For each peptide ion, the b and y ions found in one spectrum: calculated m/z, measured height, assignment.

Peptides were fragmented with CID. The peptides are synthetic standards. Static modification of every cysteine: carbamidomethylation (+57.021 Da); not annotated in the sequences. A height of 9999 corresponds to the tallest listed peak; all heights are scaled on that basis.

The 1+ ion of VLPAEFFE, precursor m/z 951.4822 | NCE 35
739.330 / 9999 (y6); 804.429 / 3401 (b7)
657.361 / 2199 (b6); 510.292 / 500 (b5)
571.240 / 200 (y4); 852.414 / 100 (y7)

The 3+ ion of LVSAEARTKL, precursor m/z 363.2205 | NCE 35
438.251 / 9999 (y8(2+)); 213.160 / 800 (b2)
487.785 / 800 (y9(2+)); 294.695 / 400 (y5(2+))
478.780 / 100 (b9(2+)); 500.271 / 100 (b5)

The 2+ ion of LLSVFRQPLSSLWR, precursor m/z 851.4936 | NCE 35
716.445 / 9999 (b6); 1054.641 / 7499 (b9)
858.483 / 5800 (y7); 648.346 / 5400 (y5)
986.542 / 5097 (y8); 1527.868 / 4899 (b13)
794.952 / 3200 (y13(2+)); 1341.789 / 3200 (b12)
738.410 / 2700 (y12(2+)); 844.504 / 1899 (b7)
561.314 / 1800 (y4); 764.438 / 1700 (b13(2+))
474.282 / 1400 (y3); 1141.673 / 1400 (b10)
1228.705 / 1300 (b11); 694.893 / 1200 (y11(2+))
614.856 / 1100 (b11(2+)); 1142.643 / 900 (y9)
761.430 / 800 (y6); 361.198 / 600 (y2)
429.745 / 500 (y7(2+)); 560.344 / 500 (b5)
571.825 / 500 (y9(2+)); 645.359 / 500 (y10(2+))
671.398 / 500 (b12(2+)); 941.557 / 500 (b8)
527.824 / 400 (b9(2+)); 314.207 / 200 (b3)
413.276 / 200 (b4); 471.282 / 200 (b8(2+))
1289.711 / 100 (y10)

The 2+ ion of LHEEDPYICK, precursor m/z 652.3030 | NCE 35
680.344 / 9999 (y5); 1053.456 / 7997 (y8)
624.262 / 7299 (b5); 595.761 / 5600 (y9(2+))
251.150 / 3798 (b2); 924.413 / 2099 (y7)
997.463 / 1700 (b8); 380.193 / 1500 (b3)
307.143 / 1200 (y2); 795.371 / 1000 (y6)
509.235 / 600 (b4); 884.378 / 600 (b7)
420.228 / 400 (y3); 1157.493 / 400 (b9)
579.250 / 200 (b9(2+)); 583.291 / 100 (y4)

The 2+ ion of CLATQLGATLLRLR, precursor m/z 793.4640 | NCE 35
771.520 / 9999 (y6); 345.159 / 2400 (b3)
899.578 / 2199 (y8); 1411.809 / 2199 (b13)
656.907 / 1899 (y12(2+)); 621.388 / 1600 (y11(2+))
670.472 / 1600 (y5); 1298.725 / 1500 (b12)
274.122 / 1400 (b2); 1012.663 / 1200 (y9)
713.449 / 1000 (y13(2+)); 557.388 / 900 (y4)
574.265 / 800 (b5); 1140.721 / 700 (y10)
288.203 / 600 (y2); 570.864 / 600 (y10(2+))
687.349 / 600 (b6); 744.371 / 600 (b7)
916.456 / 600 (b9); 446.207 / 500 (b4)
649.866 / 500 (b12(2+)); 815.408 / 500 (b8)
1029.540 / 500 (b10); 1241.769 / 500 (y11)
506.835 / 400 (y9(2+)); 842.557 / 400 (y7)
1312.806 / 400 (y12); 444.304 / 300 (y3)
706.408 / 300 (b13(2+)); 450.293 / 200 (y8(2+))
1142.624 / 100 (b11)

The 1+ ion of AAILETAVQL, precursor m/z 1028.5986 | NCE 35
769.445 / 9999 (b8); 897.504 / 5200 (b9)
670.377 / 3401 (b7); 599.340 / 600 (b6)
531.314 / 400 (y5); 498.292 / 300 (b5)
773.440 / 300 (y7); 660.356 / 200 (y6)

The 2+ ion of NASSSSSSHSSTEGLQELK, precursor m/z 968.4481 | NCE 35
1091.558 / 9999 (y10); 875.908 / 9179 (y17(2+))
1228.617 / 7397 (y11); 932.370 / 6161 (b10)
1004.526 / 5205 (y9); 687.404 / 5068 (y6)
1249.493 / 4931 (b13); 845.338 / 4521 (b9)
1419.598 / 4384 (b15); 832.392 / 4245 (y16(2+))
1315.649 / 4245 (y12); 1676.699 / 3562 (b17)
630.382 / 3425 (y5); 911.427 / 3425 (y18(2+))
917.494 / 3425 (y8); 1402.681 / 3288 (y13)
1489.713 / 3012 (y14); 788.876 / 2602 (y15(2+))
895.395 / 2602 (b18(2+)); 816.446 / 2329 (y7)
1547.657 / 2192 (b16); 1789.783 / 2054 (b18)
517.298 / 1918 (y4); 838.853 / 1918 (b17(2+))
1019.402 / 1781 (b11); 1576.745 / 1781 (y15)
1663.777 / 1369 (y16); 389.239 / 1096 (y3)
745.360 / 1096 (y14(2+)); 774.332 / 1096 (b16(2+))
1120.450 / 1096 (b12); 466.689 / 959 (b10(2+))
710.303 / 959 (b15(2+)); 708.279 / 822 (b8)
1306.514 / 822 (b14); 621.247 / 685 (b7)
534.215 / 548 (b6); 560.729 / 548 (b12(2+))
625.250 / 548 (b13(2+)); 653.761 / 548 (b14(2+))
658.328 / 548 (y12(2+)); 502.767 / 411 (y9(2+))
614.812 / 411 (y11(2+)); 701.844 / 411 (y13(2+))
360.151 / 274 (b4); 423.173 / 274 (b9(2+))
447.183 / 274 (b5); 1750.809 / 274 (y17)

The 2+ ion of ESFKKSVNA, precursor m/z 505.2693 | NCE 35
440.748 / 9999 (y8(2+)); 460.745 / 7363 (b8(2+))
397.232 / 4167 (y7(2+)); 518.293 / 2778 (y5)
204.098 / 1944 (y2); 646.388 / 1944 (y6)
806.441 / 1805 (b7); 793.457 / 1528 (y7)
620.340 / 695 (b5); 390.198 / 555 (y4)
403.724 / 555 (b7(2+)); 492.245 / 555 (b4)
217.082 / 417 (b2); 364.150 / 417 (b3)
303.166 / 278 (y3); 707.372 / 278 (b6)
323.698 / 139 (y6(2+))

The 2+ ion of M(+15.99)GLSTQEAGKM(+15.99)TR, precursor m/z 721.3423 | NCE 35
679.356 / 9999 (y6); 608.318 / 8334 (y5)
1124.536 / 8334 (y10); 808.398 / 6664 (y7)
562.772 / 5000 (y10(2+)); 1037.504 / 5000 (y9)
318.148 / 3332 (b3); 423.202 / 3332 (y3)
619.314 / 3332 (y11(2+)); 936.457 / 3332 (y8)
647.825 / 1666 (y12(2+)); 1019.483 / 1666 (b10)

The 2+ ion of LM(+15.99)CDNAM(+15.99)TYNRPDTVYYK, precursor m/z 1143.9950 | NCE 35
673.356 / 9999 (y5); 876.406 / 7143 (y14(2+))
1614.635 / 5712 (b13); 885.435 / 4284 (y7)
473.239 / 2856 (y3); 1013.935 / 2856 (y16(2+))
1402.555 / 2856 (b11); 1751.806 / 2856 (y14)
989.411 / 1428 (b16(2+)); 1041.536 / 1428 (y8)
1070.942 / 1428 (b17(2+))

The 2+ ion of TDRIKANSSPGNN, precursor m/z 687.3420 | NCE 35
401.178 / 9999 (y4); 973.506 / 9398 (b9)
621.315 / 6098 (b12(2+)); 579.305 / 4699 (y11(2+))
614.362 / 3601 (b5); 886.474 / 2300 (b8)
799.442 / 2199 (b7); 488.210 / 1300 (y5)
888.417 / 1200 (y9); 760.322 / 1100 (y8)
575.242 / 1000 (y6); 486.267 / 900 (b4)
373.183 / 800 (b3); 247.104 / 500 (y2)
343.203 / 400 (b6(2+)); 487.257 / 400 (b9(2+))
443.741 / 300 (b8(2+)); 564.294 / 300 (b11(2+))
636.818 / 300 (y12(2+)); 1001.501 / 300 (y10)
1070.559 / 300 (b10); 535.783 / 200 (b10(2+))
501.254 / 100 (y10(2+))

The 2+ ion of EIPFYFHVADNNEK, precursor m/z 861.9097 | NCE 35
740.846 / 9999 (y12(2+)); 926.433 / 1300 (y8)
1073.501 / 1200 (y9); 690.305 / 1100 (y6)
504.241 / 900 (y4); 797.387 / 700 (b6)
1219.578 / 700 (b10); 789.374 / 600 (y7)
1236.564 / 600 (y10); 619.268 / 500 (y5)
1033.514 / 500 (b8); 1480.686 / 500 (y12)
692.320 / 300 (y11(2+)); 650.318 / 200 (b5)
934.446 / 200 (b7); 1104.551 / 200 (b9)
1383.633 / 200 (y11); 487.255 / 100 (b4)
1576.707 / 100 (b13)